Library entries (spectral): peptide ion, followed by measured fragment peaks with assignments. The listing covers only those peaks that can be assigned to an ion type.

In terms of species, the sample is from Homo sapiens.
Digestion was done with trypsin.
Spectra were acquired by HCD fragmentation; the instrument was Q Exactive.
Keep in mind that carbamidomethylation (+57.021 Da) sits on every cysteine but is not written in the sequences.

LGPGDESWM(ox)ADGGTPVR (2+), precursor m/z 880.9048
175.119	16	y1
270.107	14	int. PGD
327.129	11	int. GPGD
371.240	24	y3
399.151	8	int. PGDE
422.204	10	b5-H2O
440.213	8	b5
551.246	3	b6-H2O
569.255	5	b6
586.331	31	y6
701.356	13	y7
763.843	23	y15-CH4SO++
772.391	21	y8
786.841	8	y15-H2O++
795.844	100	y15++
815.850	3	y16-NH3++
824.355	38	y16++
842.361	3	b8
848.898	22	parent-CH4SO++
855.427	7	y9-CH4SO
871.894	12	parent-H2O++
919.429	23	y9
1041.515	8	y10-CH4SO
1105.506	15	y10
1192.539	22	y11
1257.591	5	y12-CH4SO
1321.583	12	y12
1436.612	6	y13
1493.639	3	y14
Confidence: 90%

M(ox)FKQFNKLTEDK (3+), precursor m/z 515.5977
120.081	26	imm F
129.102	100	y1-H2O
130.086	28	y1-NH3
147.113	40	y1
262.139	58	y2
267.116	24	a2
492.230	50	y4
494.264	63	parent-CH4SO+++
509.921	23	parent-NH3+++
561.794	11	y9++
605.313	51	y5
625.841	23	y10++
642.324	32	b10++
733.408	14	y6
Confidence: 99%

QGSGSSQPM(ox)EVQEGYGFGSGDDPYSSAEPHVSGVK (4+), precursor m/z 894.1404
258.108	17	int. QE
315.129	21	int. QEG
374.137	39	int. PM(ox)E
390.234	37	y4
473.206	24	int. PM(ox)EV
601.264	26	int. PM(ox)EVQ
614.252	59	b7-H2O
615.243	27	b7-NH3
632.263	82	b7
679.339	60	y13++
723.413	100	y7
730.304	27	int. PM(ox)EVQE
736.853	18	y14++
822.877	24	y16++
852.457	24	y8
866.397	35	y17++
876.352	15	b9
968.440	41	y19++
981.437	17	y28+++
996.950	94	y20++
1005.395	30	b10
1010.529	36	y10
1078.485	22	y21++
1097.560	49	y11
1104.461	50	b11
1106.992	40	y22++
1171.514	21	y23++
1227.036	15	y24-NH3++
1232.523	18	b12
1357.677	66	y13
1418.584	23	b14
Confidence: 98%

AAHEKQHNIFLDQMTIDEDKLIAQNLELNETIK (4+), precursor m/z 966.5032
280.142	20	b3
458.724	35	b8++
515.265	100	b9++
588.799	94	b10++
645.339	92	b11++
702.852	76	b12++
717.414	30	y6
766.882	82	b13++
826.742	21	b21+++
827.075	38	b21+++ isotope
832.404	73	b14++
846.455	71	y7
873.924	29	b15-H2O++
882.929	35	b15++
939.473	31	b16++
959.546	43	y8
962.240	48	parent-NH3++++
962.488	91	parent-NH3++++ isotope
993.526	39	y17++
1050.062	32	y18++
1073.592	52	y9
1100.590	96	y19++
1166.109	56	y20++
1201.642	34	y10
1221.620	23	y21-NH3++
1230.156	31	y21++
1239.622	23	b21++
1272.685	84	y11
1287.662	60	y22++
1344.201	41	y23++
1385.764	37	y12
1417.729	43	y24++
Confidence: 90%